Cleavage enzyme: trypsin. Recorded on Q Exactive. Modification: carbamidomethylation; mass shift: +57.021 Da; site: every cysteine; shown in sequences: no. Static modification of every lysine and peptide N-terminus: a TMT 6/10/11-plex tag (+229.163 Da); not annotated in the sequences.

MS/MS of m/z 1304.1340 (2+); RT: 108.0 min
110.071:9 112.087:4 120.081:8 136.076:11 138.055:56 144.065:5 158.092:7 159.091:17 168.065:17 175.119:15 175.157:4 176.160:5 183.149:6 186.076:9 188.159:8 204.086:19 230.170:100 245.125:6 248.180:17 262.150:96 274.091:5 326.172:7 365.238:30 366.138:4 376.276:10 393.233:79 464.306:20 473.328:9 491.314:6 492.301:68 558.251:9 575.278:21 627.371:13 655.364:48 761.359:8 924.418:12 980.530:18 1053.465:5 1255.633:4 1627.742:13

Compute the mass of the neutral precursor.
2606.253 Da, from (m/z − 1.00728) × 2.

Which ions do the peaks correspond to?
175.119 = y_1 +R, 262.150 = y_2 +S, 575.278 = y_5 +PTD, 761.359 = y_6 +W, 924.418 = y_7 +Y, 1053.465 = y_8 +E, 1627.742 = y_13, 393.233 = b_1 +Y, 492.301 = b_2 +V, 655.364 = b_3 +Y, 980.530 = b_6 +PLD, 1255.633 = b_9 +SST, 158.092 = y_1-NH3, 245.125 = y_2-NH3, 558.251 = y_5-NH3, 365.238 = a_1, 464.306 = a_2, 627.371 = a_3, 326.172 = int. PLD, 112.087 = Imm-R-NH3, 136.076 = Imm-Y, 159.091 = Imm-W, 230.170 = intact tag

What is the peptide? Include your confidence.
YVYPLDSSTWIEYWPTDSR (confident, 99%)

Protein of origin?
Complement component 5 (C5, A0A0F6QMJ3), residues 1633 to 1651.

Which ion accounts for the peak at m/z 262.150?
It is y_2 at m/z 262.150: the last 2 residues (SR), charge 1+.

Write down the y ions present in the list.
y1, y2, y5, y6, y7, y8 and y13.